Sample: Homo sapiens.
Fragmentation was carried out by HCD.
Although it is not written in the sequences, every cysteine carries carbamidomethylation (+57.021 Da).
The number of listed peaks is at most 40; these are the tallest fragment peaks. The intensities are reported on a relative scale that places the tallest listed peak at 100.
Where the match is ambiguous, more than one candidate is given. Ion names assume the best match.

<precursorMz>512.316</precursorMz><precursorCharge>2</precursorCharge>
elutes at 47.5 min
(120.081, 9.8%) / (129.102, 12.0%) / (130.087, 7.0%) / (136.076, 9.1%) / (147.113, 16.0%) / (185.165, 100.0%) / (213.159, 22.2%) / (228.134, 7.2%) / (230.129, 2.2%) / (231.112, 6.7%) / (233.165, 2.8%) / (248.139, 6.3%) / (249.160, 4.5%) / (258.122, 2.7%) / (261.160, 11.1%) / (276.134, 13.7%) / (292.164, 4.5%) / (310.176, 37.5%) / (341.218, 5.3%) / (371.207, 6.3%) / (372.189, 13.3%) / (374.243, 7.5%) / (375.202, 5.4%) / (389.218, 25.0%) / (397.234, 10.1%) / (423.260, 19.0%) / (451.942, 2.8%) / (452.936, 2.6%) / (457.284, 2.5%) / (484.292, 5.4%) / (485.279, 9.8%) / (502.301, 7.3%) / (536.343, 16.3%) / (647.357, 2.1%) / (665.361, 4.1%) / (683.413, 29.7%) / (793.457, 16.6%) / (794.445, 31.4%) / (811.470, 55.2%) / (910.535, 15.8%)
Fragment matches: 147.113 [y1 +K]; 310.176 [y2 +Y]; 423.260 [y3 +L]; 536.343 [y4 +L]; 683.413 [y5 +F]; 811.470 [y6 +Q]; 910.535 [y7 +V]; 213.159 [b2 +LV]; 341.218 [b3 +Q]; 129.102 [y1-H2O]; 130.087 [y1-NH3]; 292.164 [y2-H2O]; 794.445 [y6-NH3]; 185.165 [a2]; 228.134 [int(VQ)]; 233.165 [int(FL-CO)]; 248.139 [int(QF-CO)]; 261.160 [int(FL)]; 276.134 [int(QF)]; 374.243 [int(FLL)]; 375.202 [int(VQF)]; 389.218 [int(QFL)]; 502.301 [int(QFLL)]; 120.081 [F immonium]; 136.076 [Y immonium]
Best hit: LVQFLLYK [0.99]
Mods: none
Calculated mass: 1022.6165 Da
Share of listed intensity explained: 84%
Bonds covered: 7 of 7
Measured neutral mass: 1022.617 Da